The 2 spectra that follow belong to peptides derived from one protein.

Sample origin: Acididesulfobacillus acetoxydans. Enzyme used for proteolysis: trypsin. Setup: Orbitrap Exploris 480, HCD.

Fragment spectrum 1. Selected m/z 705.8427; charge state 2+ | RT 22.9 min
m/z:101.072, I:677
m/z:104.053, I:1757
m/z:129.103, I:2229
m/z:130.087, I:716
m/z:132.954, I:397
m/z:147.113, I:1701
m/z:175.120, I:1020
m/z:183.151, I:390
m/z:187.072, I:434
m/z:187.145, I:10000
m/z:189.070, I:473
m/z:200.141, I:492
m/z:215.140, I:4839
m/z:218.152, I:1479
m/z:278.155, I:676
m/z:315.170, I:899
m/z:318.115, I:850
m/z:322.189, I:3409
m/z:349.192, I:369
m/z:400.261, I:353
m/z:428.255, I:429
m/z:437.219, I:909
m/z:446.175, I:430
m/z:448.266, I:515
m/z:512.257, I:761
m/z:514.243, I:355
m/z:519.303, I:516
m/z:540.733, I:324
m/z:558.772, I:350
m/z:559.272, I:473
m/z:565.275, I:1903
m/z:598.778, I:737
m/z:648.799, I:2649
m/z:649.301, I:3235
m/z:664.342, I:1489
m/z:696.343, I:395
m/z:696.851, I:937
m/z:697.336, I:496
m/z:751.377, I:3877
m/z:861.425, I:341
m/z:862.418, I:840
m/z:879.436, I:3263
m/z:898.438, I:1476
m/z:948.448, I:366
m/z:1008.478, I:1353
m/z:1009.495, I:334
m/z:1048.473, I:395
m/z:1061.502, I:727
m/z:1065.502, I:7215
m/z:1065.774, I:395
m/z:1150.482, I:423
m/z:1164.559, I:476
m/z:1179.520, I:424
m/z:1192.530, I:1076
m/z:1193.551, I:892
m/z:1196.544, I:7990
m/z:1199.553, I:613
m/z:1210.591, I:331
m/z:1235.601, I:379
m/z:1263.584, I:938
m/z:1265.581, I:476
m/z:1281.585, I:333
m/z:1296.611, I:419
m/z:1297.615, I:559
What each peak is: 175.120 (y1); 322.189 (y2); 437.219 (y3); 565.275 (y4); 664.342 (y5); 751.377 (y6); 879.436 (y7); 1008.478 (y8); 1065.502 (y9); 1196.544 (y10); 598.778 (y10++); 215.140 (b2); 861.425 (y7-H2O); 862.418 (y7-NH3); 1048.473 (y9-NH3); 1179.520 (y10-NH3); 187.145 (a2); 187.072 (GE internal); 189.070 (MG internal); 315.170 (QSV internal); 318.115 (MGE internal); 446.175 (MGEQ internal); 101.072 (imm. Q); 104.053 (imm. M)
Match: TIMGEQSVQDFR (99%)

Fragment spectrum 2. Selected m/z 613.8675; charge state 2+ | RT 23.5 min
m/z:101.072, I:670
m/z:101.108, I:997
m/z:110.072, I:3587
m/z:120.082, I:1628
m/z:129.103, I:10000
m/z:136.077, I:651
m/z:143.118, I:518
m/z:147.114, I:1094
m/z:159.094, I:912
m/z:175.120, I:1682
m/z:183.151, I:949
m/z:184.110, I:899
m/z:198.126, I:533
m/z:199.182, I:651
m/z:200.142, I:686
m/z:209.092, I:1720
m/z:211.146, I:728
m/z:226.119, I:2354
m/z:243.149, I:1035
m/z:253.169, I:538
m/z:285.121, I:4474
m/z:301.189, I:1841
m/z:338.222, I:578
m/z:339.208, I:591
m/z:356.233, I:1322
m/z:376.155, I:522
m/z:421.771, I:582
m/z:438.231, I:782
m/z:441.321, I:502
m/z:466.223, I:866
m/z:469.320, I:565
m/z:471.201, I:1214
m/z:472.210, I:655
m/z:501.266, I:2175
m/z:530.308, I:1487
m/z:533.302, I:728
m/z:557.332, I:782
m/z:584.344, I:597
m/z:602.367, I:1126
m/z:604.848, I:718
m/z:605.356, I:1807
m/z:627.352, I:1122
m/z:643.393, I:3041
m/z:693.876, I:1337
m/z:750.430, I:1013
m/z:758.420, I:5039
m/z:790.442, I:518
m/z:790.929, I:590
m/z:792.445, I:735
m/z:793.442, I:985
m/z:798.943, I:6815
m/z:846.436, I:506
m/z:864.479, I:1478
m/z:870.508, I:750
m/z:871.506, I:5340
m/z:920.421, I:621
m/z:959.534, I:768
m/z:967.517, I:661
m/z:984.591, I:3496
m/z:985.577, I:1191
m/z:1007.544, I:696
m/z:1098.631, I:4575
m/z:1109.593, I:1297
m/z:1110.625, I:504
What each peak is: 175.120 (y1); 530.308 (y5); 643.393 (y6); 758.420 (y7); 871.506 (y8); 984.591 (y9); 1098.631 (y10); 243.149 (b2); 356.233 (b3); 469.320 (b4); 584.344 (b5); 226.119 (b2-NH3); 338.222 (b3-H2O); 339.208 (b3-NH3); 101.108 (a1); 441.321 (a4); 605.356 (precursor-NH3++)
Match: KNIIDLGLNAR (99%)

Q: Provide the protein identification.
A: Arsenite methyltransferase (DEACI_2790, A0A8S0Y0Q8).

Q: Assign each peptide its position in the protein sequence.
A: KNIIDLGLNAR (75-85), TIMGEQSVQDFR (167-178).

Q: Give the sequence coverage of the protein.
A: Of 209 residues, they cover 23 (11%).